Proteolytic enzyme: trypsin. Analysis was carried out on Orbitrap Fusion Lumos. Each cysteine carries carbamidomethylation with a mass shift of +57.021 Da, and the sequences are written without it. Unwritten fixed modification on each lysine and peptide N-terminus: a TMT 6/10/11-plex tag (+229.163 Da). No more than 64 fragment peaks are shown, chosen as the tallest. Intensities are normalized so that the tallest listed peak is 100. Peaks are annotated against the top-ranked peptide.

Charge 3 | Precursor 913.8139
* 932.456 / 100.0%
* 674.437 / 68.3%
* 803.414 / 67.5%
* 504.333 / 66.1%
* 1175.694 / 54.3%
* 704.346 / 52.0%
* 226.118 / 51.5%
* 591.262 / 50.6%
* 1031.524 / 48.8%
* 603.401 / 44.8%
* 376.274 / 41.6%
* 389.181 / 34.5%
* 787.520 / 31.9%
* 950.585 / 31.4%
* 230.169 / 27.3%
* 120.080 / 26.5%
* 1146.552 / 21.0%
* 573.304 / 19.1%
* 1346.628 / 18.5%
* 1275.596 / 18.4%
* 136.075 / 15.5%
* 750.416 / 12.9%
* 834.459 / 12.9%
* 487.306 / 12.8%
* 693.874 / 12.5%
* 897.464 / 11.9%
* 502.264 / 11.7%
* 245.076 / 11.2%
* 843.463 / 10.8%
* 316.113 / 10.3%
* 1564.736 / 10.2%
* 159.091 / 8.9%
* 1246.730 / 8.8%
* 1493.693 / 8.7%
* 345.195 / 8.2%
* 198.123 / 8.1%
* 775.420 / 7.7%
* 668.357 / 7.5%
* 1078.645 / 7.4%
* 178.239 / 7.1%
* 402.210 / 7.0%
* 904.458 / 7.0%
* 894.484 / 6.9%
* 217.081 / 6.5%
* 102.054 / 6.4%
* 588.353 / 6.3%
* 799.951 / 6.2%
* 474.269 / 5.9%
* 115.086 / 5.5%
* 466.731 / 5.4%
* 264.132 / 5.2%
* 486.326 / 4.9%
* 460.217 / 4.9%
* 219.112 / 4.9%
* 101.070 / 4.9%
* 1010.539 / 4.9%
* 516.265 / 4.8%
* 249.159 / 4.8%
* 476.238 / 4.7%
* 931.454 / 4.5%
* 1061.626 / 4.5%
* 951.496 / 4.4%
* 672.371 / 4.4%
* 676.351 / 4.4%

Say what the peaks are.
932.456 is b6; 674.437 is y4; 803.414 is b5; 504.333 is y2; 1175.694 is y8; 704.346 is b4; 226.118 is internal PQ; 591.262 is b3; 1031.524 is b7; 603.401 is y3; 376.274 is y1; 389.181 is internal PQY; 787.520 is y5; 950.585 is y6; 230.169 is intact tag; 120.080 is imm. F; 1146.552 is b8; 573.304 is internal PQYLA; 1346.628 is b10; 1275.596 is b9; 136.075 is imm. Y; 487.306 is y2-NH3; 502.264 is internal PQYL; 245.076 is internal N[Deamidated]E; 316.113 is internal N[Deamidated]EA; 1564.736 is b12; 1246.730 is y9; 1493.693 is b11; 345.195 is b1; 198.123 is internal PQ-CO; 775.420 is a5; 1078.645 is y7; 904.458 is a6; 217.081 is internal N[Deamidated]E-CO; 102.054 is imm. E; 588.353 is y8(2+); 486.326 is y2-H2O; 460.217 is internal APQY; 219.112 is internal AF; 101.070 is imm. Q; 476.238 is b2; 672.371 is internal PQYLAV; 676.351 is a4

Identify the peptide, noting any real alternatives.
DMDLVEVN[Deamidated]EAFAPQYLAVQK
Confidence in the match: almost certain

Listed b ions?
b1, b2, b3, b4, b5, b6, b7, b8, b9, b10, b11 and b12.

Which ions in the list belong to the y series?
y1, y2, y3, y4, y5, y6, y7, y8 and y9.